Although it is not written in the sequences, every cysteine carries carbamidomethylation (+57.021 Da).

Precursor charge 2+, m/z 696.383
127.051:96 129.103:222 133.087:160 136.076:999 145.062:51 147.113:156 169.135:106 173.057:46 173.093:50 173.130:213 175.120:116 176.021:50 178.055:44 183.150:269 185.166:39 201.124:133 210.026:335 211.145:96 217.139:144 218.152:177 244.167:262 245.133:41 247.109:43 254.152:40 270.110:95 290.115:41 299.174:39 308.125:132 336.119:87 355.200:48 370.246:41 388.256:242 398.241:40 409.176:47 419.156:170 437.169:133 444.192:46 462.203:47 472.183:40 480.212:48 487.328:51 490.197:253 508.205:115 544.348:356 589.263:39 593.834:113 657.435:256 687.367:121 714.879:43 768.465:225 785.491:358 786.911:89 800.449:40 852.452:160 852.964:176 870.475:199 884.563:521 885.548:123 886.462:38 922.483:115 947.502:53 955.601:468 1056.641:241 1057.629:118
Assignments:
147.113: y1
218.152: y2
388.256: y4
487.328: y5
544.348: y6
657.435: y7
785.491: y8
884.563: y9
955.601: y10
1056.641: y11
173.057: b2
336.119: b3
437.169: b4
508.205: b5
129.103: y1-H2O
201.124: y2-NH3
370.246: y4-H2O
768.465: y8-NH3
419.156: b4-H2O
490.197: b5-H2O
589.263: b6-H2O
145.062: a2
308.125: a3
409.176: a4
480.212: a5
173.093: internal-TA
299.174: internal-AVQ
398.241: internal-VQLG
136.076: Y immonium
Interpretation: N[Deamidated]GYTAVQLGVGLAK, 0.99
Explained intensity: 60% | Neutral mass: 1390.751 Da | Residues whose order the peaks leave open: N1-G2, G11-L12

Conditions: Cleaved with trypsin. MS/MS acquired on Q Exactive.